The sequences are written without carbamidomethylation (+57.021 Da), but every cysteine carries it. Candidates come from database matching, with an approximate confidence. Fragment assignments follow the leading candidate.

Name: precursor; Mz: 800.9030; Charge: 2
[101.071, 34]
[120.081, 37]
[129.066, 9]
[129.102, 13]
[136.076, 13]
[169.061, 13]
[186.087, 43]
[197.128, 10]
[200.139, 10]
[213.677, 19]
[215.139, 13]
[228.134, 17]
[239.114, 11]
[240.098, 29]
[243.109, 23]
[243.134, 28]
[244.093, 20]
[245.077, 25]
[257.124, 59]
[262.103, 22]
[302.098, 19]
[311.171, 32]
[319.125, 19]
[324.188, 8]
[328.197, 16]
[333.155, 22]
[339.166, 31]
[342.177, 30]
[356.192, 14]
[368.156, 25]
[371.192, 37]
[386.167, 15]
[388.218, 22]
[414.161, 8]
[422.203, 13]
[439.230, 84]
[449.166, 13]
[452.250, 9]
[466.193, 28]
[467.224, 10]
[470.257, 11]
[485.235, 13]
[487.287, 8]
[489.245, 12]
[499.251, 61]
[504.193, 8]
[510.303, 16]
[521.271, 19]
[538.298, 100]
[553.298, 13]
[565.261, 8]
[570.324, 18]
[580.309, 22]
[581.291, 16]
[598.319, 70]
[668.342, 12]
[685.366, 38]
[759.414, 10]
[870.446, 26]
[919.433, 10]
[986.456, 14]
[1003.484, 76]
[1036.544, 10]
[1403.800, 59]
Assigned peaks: y2 at 262.103 | y3 at 319.125 | y4 at 466.193 | y5 at 565.261 | y9 at 1003.484 | b2 at 243.134 | b3 at 371.192 | b4 at 499.251 | b5 at 598.319 | b9 at 1036.544 | y2-H2O at 244.093 | y2-NH3 at 245.077 | y3-NH3 at 302.098 | y4-NH3 at 449.166 | y9-NH3 at 986.456 | b5-H2O at 580.309 | b5-NH3 at 581.291 | a2 at 215.139 | a5 at 570.324 | internal PVN at 311.171 | internal FGQ at 333.155 | internal VNQ at 342.177 | internal QQV at 356.192 | internal EQQ-H2O at 368.156 | internal EQQ at 386.167 | internal PVNQ at 439.230 | internal EQQV at 485.235 | internal NQVF at 489.245 | internal PVNQV at 538.298 | internal PVNQVF at 685.366 | immonium Q at 101.071 | immonium F at 120.081
Sequence: LEQQVPVNQVFGQD
ID confidence: very strong, 99%
Modified residues: none
Chemical formula: C70H109N19O24
Matched intensity: 63%
Bond coverage: 8 of 13
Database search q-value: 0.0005
Neutral mass: 1599.791 Da
Termini: one end was not made by the enzyme
Stretches of unproven order: L1-E2, P6-Q9, Q13-D14

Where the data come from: Organism: Homo sapiens. Sample details: strain: U2OS; material: cell lysate pull-down (bound fraction); extract: nanotrap immunoprecipitation. Enzyme: trypsin. Which instrument? Q Exactive HF. Where isotope peaks gave a fragment's charge, it was converted to its singly charged m/z.